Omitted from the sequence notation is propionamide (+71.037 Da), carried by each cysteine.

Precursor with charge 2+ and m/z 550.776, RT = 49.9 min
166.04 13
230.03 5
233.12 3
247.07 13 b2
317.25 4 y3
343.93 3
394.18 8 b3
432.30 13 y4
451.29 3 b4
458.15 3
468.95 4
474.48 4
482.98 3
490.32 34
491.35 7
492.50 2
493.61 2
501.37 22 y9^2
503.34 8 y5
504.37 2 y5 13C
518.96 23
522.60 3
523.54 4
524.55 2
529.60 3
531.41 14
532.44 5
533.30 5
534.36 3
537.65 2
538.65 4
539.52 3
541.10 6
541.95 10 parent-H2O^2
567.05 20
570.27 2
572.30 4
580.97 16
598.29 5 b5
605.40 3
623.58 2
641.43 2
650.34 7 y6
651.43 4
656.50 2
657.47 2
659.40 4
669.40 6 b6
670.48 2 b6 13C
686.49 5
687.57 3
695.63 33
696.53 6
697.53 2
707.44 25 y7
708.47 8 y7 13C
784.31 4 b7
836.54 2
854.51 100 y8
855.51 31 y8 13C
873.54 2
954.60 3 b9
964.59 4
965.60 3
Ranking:
- VM(+15.99)FGFAN(+0.98)GIK, 99%
Mods: oxidation on M2 and deamidation on N7 | Intensity explained: 49% | Neutral mass: 1099.537 Da | Order not fixed by the main ion series: G8-I9

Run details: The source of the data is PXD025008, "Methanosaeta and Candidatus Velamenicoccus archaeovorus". For digestion, trypsin was used. Instrument = LTQ Orbitrap Velos; fragmentation = CID. Fragments were measured at unit resolution, so match them within 0.5 m/z.